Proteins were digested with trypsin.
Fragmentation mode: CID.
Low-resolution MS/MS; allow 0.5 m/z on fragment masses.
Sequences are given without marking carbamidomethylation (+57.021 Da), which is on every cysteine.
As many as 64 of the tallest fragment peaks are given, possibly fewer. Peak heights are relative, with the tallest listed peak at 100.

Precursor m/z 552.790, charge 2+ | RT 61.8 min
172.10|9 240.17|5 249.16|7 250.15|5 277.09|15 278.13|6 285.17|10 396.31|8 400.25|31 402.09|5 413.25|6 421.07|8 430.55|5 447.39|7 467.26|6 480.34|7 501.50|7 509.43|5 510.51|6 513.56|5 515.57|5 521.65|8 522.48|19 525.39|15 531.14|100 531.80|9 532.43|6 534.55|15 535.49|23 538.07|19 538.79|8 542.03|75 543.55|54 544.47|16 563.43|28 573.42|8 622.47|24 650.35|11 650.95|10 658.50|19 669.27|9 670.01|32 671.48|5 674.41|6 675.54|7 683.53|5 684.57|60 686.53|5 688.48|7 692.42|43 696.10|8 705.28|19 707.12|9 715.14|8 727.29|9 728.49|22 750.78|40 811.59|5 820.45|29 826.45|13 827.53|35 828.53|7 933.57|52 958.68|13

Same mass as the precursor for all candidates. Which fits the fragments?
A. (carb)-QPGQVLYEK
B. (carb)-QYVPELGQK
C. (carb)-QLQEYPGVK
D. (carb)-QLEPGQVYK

(carb)-QLQEYPGVK (C).

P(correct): 90%
Explained peaks: {"y4": 400.25, "y5": 563.43, "y6": 692.42, "y7": 820.45, "y8": 933.57, "y8++": 467.26, "b1": 172.10, "b2": 285.17, "b3": 413.25, "b5": 705.28, "b8": 958.68, "y6-H2O": 674.41, "b3-NH3": 396.31, "b4-NH3": 525.39, "b5-NH3": 688.48, "precursor-H2O++": 543.55}